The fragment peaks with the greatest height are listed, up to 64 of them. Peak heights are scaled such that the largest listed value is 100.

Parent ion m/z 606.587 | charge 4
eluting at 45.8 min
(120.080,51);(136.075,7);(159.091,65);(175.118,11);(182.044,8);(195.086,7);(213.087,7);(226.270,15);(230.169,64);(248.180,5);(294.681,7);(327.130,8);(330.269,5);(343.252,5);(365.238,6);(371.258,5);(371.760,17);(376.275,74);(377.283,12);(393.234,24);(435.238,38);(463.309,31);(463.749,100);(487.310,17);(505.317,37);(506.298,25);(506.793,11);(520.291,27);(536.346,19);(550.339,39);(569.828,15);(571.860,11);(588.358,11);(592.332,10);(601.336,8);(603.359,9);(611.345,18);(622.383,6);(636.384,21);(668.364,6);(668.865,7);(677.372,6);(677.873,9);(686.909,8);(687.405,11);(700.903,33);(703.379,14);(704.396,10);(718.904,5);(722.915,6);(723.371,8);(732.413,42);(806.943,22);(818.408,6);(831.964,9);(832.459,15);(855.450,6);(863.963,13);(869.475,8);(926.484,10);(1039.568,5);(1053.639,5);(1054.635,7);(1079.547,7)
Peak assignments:
mz,ion
120.080,immonium F
230.169,whole tag
327.130,internal PDN
343.252,b(1)
376.275,y(1)
463.309,y(2)
463.749,y(6)(2+)
536.346,b(5)(2+)
550.339,y(3)
571.860,b(6)(2+)
601.336,b(3)
636.384,b(7)(2+)
700.903,b(8)(2+)
806.943,b(10)(2+)
855.450,y(11)(2+)
863.963,b(11)(2+)
926.484,y(6)
1054.635,b(5)-NH3
Shortlist:
1. (tmt)-LEELK(tmt)AEEPDNFSSK(tmt), very high, 99%
Mods: a TMT 6/10/11-plex tag on the N-terminus, a TMT 6/10/11-plex tag on K5 and a TMT 6/10/11-plex tag on K15 | Molecular formula: C99[13C]12H178N21[15N]3O35 | Calculated monoisotopic mass: 2422.3200 Da | Share of listed intensity explained: 46% | Cleavages seen: 13 of 14 | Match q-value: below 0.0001 | Protein match: Neugrin (NGRN, Q9NPE2) | Neutral mass: 2422.319 Da | Residues whose order the peaks leave open: none

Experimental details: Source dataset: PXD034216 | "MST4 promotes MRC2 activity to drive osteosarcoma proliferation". Sample source (organism): Homo sapiens. Sample details: strain: SaOS-2; material: osteosarcoma cells; tmt mix: MST4 overexpression and empty vector control, three replicates each. For digestion, trypsin was used. Run on Orbitrap Fusion, fragmented with HCD.